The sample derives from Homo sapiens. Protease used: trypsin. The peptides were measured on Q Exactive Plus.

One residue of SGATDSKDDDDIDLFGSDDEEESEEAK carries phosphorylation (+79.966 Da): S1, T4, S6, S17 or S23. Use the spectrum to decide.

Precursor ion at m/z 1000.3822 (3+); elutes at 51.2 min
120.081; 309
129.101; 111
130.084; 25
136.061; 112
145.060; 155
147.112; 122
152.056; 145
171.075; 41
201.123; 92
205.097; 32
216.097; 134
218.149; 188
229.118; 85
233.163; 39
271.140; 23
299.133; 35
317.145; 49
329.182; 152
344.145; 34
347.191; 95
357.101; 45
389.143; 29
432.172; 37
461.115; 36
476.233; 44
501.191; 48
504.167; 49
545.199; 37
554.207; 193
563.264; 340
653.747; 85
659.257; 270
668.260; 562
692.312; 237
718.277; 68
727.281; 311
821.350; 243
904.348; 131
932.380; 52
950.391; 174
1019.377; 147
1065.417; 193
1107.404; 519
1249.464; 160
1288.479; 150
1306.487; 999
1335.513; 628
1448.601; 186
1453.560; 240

Localization to S17 is in line with y5 at 563.264, y6 at 692.312 and y7 at 821.350; localization to S23 is not. The ions b13 2+ at 668.260, b11 at 1107.404 and b13 at 1335.513 fit S17 and not S6. Putting the modification on S17 matches b13 2+ at 668.260, b11 at 1107.404 and b13 at 1335.513; putting it on T4 does not. It is on S17, making the peptide SGATDSKDDDDIDLFGS(+79.97)DDEEESEEAK.

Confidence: 99%
Peak labels: 1306.49 y12-H3PO4; 1335.51 b13; 668.26 b13 2+; 1107.40 b11; 563.26 y5; 727.28 y13-H3PO4 2+; 120.08 immonium F; 659.26 b13-H2O 2+; 821.35 y7; 1453.56 y13-H3PO4; 692.31 y6; 554.21 b11 2+; 1065.42 y9; 218.15 y2; 1448.60 b14; 950.39 y8; 1249.46 y11-H3PO4; 145.06 b2; 329.18 y3-H2O; 216.10 b3; 147.11 y1; 129.10 y1-H2O; 347.19 y3; 201.12 y2-NH3; 653.75 y12-H3PO4 2+; 229.12 int DI; 932.38 y8-H2O; 317.15 b4; 501.19 b6-H2O; 476.23 y4; 545.20 b11-H2O 2+; 432.17 b5; 461.12 int DDDD; 299.13 b4-H2O; 344.15 int DDI; 205.10 int FG